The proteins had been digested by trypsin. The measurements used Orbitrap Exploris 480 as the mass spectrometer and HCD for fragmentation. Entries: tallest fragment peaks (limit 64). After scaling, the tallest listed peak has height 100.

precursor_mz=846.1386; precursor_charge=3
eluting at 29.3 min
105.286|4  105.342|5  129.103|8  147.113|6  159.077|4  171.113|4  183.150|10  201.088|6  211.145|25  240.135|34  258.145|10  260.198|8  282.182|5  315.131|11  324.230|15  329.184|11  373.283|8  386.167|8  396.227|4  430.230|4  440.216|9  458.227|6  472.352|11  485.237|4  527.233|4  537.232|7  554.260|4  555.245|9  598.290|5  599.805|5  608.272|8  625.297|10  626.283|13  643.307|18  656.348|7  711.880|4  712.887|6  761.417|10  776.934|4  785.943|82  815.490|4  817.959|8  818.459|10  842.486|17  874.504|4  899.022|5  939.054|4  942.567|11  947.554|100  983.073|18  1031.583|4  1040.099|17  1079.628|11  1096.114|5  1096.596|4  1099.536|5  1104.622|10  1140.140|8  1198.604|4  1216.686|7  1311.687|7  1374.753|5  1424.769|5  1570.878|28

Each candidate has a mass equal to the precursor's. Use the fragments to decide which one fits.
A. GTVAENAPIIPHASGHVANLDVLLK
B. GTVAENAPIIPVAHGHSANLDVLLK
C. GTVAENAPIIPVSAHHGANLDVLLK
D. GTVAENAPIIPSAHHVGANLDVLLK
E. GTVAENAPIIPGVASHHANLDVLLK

Answer: C
The b and y ion matches total 18 for A, 19 for B, 22 for C, 19 for D and 18 for E.

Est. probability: 0.99
Peak identities:
y18^2: 947.554
y15^2: 785.943
b3-H2O: 240.135
y15: 1570.878
PI internal: 211.145
y19^2: 983.073
b7: 643.307
y20^2: 1040.099
y16^2: 842.486
PII internal: 324.230
b7-NH3: 626.283
b4: 329.184
AEN internal: 315.131
y10: 1079.628
y9: 942.567
y4: 472.352
b3: 258.145
y21^2: 1104.622
b7-H2O: 625.297
PI-CO internal: 183.150
b6-NH3: 555.245
b5-H2O: 440.216
y3: 373.283
y22^2: 1140.140
y1-H2O: 129.103
AENA internal: 386.167
y2: 260.198
y11: 1216.686
AE internal: 201.088
y1: 147.113
b5: 458.227
y13: 1374.753
API internal: 282.182
y17^2: 899.022
b6-H2O: 554.260
VA internal: 171.113
NAPI internal: 396.227
b2: 159.077
y15-H2O^2: 776.934
y20-NH3^2: 1031.583
a5: 430.230